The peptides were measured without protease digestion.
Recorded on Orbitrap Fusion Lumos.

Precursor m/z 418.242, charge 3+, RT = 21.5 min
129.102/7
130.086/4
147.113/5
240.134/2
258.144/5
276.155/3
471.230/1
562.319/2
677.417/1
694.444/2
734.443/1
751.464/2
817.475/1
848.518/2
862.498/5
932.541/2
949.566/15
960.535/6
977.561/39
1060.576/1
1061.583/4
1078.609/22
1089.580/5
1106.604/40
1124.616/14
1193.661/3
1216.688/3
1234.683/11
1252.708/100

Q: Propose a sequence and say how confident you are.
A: RVRGPKGPEEK [very strong]

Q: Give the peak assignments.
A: 147.113 [y1], 276.155 [y2], 694.444 [b6], 751.464 [b7], 848.518 [b8], 977.561 [b9], 1106.604 [b10], 129.102 [y1-18], 130.086 [y1-17], 258.144 [y2-18], 677.417 [b6-17], 734.443 [b7-17], 960.535 [b9-17], 1089.580 [b10-17], 949.566 [a9], 1078.609 [a10], 1252.708 [precursor]

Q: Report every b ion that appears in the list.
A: b6, b7, b8, b9 and b10.

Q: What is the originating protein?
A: Heterogeneous nuclear ribonucleoprotein U (HNRNPU, Q00839), residues 484 to 494.